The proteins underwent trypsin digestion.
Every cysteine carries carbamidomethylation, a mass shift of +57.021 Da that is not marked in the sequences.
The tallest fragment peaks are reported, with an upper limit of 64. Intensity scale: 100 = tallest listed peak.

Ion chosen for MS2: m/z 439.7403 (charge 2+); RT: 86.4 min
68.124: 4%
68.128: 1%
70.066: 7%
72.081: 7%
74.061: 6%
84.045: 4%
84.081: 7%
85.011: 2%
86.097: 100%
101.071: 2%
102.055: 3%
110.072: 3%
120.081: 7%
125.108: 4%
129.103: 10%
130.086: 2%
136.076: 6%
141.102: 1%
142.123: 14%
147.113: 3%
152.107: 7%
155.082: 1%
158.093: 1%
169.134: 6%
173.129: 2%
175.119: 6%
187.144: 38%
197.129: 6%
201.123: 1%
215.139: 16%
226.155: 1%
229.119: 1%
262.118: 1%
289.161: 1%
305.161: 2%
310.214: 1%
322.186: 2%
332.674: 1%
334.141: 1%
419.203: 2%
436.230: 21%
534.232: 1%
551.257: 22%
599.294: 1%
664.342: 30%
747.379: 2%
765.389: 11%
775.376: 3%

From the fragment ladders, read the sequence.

Precursor at m/z 439.7403 and 2+, hence neutral mass 877.466 Da.

y ions: C-terminus first, starting mass water plus a proton (19.018):
y1 175.119: +156.101 = R
y2 322.186: +147.067 = F
y3 436.230: +114.044 = N
y4 551.257: +115.027 = D
y5 664.342: +113.085 = L/I
y6 765.389: +101.047 = T
Gap between the last y ion and the whole peptide (MH+): 113.08 = L/I

Matched peptide: LTIDNFR. Calculated mass: 877.466 Da. Caveat: nothing in these steps tells L from I.

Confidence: 99%
Annotation: imm L/I at 86.097, a2 at 187.144, y5 at 664.342, y4 at 551.257, y3 at 436.230, b2 at 215.139, y6 at 765.389, imm F at 120.081, y1 at 175.119, b2-H2O at 197.129, imm T at 74.061, y3-NH3 at 419.203, y2-NH3 at 305.161, y6-H2O at 747.379, y2 at 322.186, y4-NH3 at 534.232, internal-ID at 229.119, b3-H2O at 310.214, y1-NH3 at 158.093, y5 2+ at 332.674, internal-NF at 262.118, internal-ID-CO at 201.123